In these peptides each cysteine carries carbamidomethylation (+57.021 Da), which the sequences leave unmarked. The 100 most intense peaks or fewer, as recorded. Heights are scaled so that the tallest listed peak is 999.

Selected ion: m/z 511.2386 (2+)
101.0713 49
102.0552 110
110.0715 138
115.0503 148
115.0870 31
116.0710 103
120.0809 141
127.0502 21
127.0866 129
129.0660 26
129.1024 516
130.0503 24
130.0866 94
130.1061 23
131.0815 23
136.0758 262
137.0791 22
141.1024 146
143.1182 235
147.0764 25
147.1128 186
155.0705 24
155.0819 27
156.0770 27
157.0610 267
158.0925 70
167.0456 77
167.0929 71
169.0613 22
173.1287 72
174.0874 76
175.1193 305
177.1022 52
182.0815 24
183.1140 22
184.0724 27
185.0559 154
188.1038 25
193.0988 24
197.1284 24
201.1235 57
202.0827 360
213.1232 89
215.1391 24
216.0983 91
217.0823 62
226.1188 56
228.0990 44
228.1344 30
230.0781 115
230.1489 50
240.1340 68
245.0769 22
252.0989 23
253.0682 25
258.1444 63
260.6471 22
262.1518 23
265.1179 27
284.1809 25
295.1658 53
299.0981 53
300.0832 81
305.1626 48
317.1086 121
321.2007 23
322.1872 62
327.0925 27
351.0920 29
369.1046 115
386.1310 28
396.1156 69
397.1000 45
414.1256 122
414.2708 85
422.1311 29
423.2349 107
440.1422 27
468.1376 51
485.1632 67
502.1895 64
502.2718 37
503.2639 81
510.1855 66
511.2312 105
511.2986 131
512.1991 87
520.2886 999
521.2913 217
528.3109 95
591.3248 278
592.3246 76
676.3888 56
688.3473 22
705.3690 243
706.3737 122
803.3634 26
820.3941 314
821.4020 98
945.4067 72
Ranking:
  SNDNAPTFR [0.99]
Modifications: none | Monoisotopic mass: 1020.4625 Da | Precursor error: +0.2 ppm | Cleavages seen: 7 of 8 | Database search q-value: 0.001 | Source protein: Desmocollin-3 (DSC3, Q14574) | Residues: 348-356 | Neutral mass: 1020.463 Da | Peptide ends: one end was not made by the enzyme
Peak annotations:
120.0809 imm(F)
158.0925 y1-NH3
174.0874 a2
175.1193 y1
184.0724 b2-H2O
185.0559 b2-NH3
202.0827 b2
230.0781 internal ND
260.6471 y4^2+
299.0981 b3-H2O
300.0832 b3-NH3
305.1626 y2-NH3
317.1086 b3
322.1872 y2
414.1256 b4-NH3
423.2349 y3
485.1632 b5-NH3
502.1895 b5
502.2718 y4-H2O
503.2639 y4-NH3
520.2886 y4
521.2913 y4 iso1
591.3248 y5
592.3246 y5 iso1
688.3473 y6-NH3
705.3690 y6
706.3737 y6 iso1
803.3634 y7-NH3
820.3941 y7
821.4020 y7 iso1

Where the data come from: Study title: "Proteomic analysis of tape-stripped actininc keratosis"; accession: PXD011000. Sample organism: Homo sapiens. Recorded for this sample: material: skin stratum corneum (tape strip); clinical group: normal skin. The peptides result from digestion with trypsin. Instrument: Q Exactive, HCD.